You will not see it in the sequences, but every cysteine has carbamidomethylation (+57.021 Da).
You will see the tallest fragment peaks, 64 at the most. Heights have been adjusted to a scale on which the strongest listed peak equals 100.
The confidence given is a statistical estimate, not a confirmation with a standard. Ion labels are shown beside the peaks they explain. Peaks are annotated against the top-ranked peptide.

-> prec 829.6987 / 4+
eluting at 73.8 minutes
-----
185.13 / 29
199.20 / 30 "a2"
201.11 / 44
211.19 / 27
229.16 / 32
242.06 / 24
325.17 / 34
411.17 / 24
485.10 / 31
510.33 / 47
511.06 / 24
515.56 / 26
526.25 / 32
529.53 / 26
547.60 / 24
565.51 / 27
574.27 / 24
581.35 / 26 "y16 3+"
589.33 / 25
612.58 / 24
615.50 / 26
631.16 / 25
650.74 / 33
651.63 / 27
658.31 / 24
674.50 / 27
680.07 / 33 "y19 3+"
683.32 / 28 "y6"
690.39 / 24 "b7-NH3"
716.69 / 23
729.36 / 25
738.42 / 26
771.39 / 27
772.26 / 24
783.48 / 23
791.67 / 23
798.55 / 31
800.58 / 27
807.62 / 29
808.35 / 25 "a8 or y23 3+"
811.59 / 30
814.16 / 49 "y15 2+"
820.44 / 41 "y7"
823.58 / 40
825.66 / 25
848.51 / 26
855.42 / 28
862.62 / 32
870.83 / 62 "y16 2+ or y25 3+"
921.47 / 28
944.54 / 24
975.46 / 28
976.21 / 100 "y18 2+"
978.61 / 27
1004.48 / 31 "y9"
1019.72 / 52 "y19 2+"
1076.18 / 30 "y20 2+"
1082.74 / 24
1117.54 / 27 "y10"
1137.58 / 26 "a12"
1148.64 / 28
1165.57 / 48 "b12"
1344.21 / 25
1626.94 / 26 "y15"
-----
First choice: LLGTQHGEGNSALSPLNPGELLIALHNIDSVK(+8.01) (90%)
Mods: a heavy SILAC label on K32 | Chemical formula: C139[13C]6H239N39[15N]2O47 | Monoisotopic mass: 3314.7714 Da | Precursor mass error: -1.7 ppm | Backbone bonds with an ion: 9 of 31 | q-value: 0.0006 | Source protein: Symplekin (SYMPK, Q92797) | Location: 925-956

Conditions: Taxon: Homo sapiens. Recorded for this sample: strain: HEK293 Flp-In T-REx; material: whole cell lysate; medium: SILAC DMEM high glucose with 10% dialyzed FBS; time: 72 h after siRNA transfection; silac mix: TRABD siRNA versus non-targeting siRNA. The proteins were cleaved with trypsin. The mass spectrometer used was Orbitrap Ascend, with HCD as the fragmentation method. Fragment tolerance: 0.5 m/z.